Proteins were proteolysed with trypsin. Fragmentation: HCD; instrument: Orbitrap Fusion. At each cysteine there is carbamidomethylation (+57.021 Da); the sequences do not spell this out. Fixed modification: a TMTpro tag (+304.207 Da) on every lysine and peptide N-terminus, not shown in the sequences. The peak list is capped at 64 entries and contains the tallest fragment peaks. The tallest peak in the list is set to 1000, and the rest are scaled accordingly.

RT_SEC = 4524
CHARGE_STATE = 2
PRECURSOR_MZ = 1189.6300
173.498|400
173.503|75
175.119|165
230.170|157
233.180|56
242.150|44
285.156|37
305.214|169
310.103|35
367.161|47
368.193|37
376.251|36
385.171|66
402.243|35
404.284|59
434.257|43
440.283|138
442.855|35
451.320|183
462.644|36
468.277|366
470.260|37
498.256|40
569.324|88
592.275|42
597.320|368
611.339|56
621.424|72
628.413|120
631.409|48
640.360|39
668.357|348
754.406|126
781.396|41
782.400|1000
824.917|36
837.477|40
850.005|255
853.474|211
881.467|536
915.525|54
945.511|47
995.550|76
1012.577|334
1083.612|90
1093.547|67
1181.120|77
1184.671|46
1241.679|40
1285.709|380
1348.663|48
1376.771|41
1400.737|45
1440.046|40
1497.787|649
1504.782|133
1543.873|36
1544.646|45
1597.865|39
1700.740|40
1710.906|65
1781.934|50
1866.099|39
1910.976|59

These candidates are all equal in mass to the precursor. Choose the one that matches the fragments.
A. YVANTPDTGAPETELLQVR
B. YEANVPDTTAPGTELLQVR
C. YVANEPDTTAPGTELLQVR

Answer B: YEANVPDTTAPGTELLQVR. Matched b and y ions per candidate: 6 for A, 19 for B and 14 for C.

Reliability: secure
Matched peaks:
mz,ion
175.119,y1
402.243,y3
628.413,y5
915.525,y8
1012.577,y9
1083.612,y10
1184.671,y11
1285.709,y12
1400.737,y13
1497.787,y14
1710.906,y16
1781.934,y17
1910.976,y18
468.277,b1
597.320,b2
668.357,b3
782.400,b4
881.467,b5
1093.547,b7
995.550,y9-NH3
1348.663,b10-H2O
440.283,a1
569.324,a2
640.360,a3
754.406,a4
853.474,a5
1181.120,precursor-NH3++
242.150,internal LQ
285.156,internal ANV
385.171,internal PGTE
498.256,internal PGTEL
611.339,internal PGTELL
305.214,cleaved tag